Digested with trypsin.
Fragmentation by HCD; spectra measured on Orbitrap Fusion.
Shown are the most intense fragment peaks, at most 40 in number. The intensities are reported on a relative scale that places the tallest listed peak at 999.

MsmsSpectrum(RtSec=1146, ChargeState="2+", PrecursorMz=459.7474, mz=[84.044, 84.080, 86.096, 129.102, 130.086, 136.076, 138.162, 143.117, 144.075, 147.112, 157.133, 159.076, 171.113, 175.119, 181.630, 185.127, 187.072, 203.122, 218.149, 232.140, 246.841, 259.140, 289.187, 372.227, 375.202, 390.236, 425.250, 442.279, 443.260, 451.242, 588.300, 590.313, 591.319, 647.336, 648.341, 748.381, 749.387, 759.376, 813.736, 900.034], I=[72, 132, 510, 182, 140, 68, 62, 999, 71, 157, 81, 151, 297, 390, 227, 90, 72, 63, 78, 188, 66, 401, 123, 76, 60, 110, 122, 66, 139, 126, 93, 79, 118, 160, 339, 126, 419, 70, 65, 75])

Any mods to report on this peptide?
No, none.

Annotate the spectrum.
147.112 (y1), 218.149 (y2), 289.187 (y3), 390.236 (y4), 590.313 (y6), 647.336 (y7), 748.381 (y8), 171.113 (b2), 129.102 (y1-H2O), 130.086 (y1-NH3), 372.227 (y4-H2O), 443.260 (y5-H2O), 143.117 (a2), 159.076 (int(TG)), 187.072 (int(GE)), 84.044 (imm E-H2O), 84.080 (imm K-NH3), 86.096 (imm L/I)

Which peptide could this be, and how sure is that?
GLTGEATAAK
Confidence in the match: secure, 99%